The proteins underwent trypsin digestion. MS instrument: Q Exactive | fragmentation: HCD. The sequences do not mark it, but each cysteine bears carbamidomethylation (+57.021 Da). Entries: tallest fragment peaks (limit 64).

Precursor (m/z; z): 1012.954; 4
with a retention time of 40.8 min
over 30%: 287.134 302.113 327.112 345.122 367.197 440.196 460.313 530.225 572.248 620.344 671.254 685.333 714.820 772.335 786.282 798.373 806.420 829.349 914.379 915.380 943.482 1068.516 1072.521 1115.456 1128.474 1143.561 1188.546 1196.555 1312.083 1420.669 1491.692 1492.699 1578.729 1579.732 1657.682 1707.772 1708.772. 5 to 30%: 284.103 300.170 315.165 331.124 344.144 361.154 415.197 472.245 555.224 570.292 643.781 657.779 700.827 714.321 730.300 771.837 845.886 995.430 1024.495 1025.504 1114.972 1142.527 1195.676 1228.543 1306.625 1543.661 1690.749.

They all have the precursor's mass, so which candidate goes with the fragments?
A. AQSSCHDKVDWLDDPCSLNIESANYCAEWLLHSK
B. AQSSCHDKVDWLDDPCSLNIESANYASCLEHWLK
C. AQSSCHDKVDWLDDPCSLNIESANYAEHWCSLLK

Best fit: C
Number of matched b and y ions: 19 for A, 20 for B and 26 for C.

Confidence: almost certain, 99%
Ions assigned:
b3 287.134
int(WL) 300.170
int(DW) 302.113
y7(3+) 315.165
int(PCS-18) 327.112
int(LDD) 344.144
int(PCS) 345.122
int(CSL) 361.154
int(DWL) 415.197
y4 460.313
y7(2+) 472.245
int(DWLD) 530.225
int(PCSLN) 572.248
y5 620.344
b11(2+) 657.779
b6 671.254
int(PCSLNI) 685.333
b12(2+) 714.321
b13(2+) 771.837
b7 786.282
y6 806.420
b14(2+) 829.349
y14-17(2+) 845.886
b8 914.379
b8 13C 915.380
y7 943.482
b9-18 995.430
y17(2+) 1024.495
y8 1072.521
b19(2+) 1114.972
b10 1128.474
y9 1143.561
y20(2+) 1196.555
y10 1306.625
y11 1420.669
y12 1491.692
y12 13C 1492.699
y13 1578.729
y13 13C 1579.732
b14 1657.682
y14-17 1690.749
y14 1707.772
y14 13C 1708.772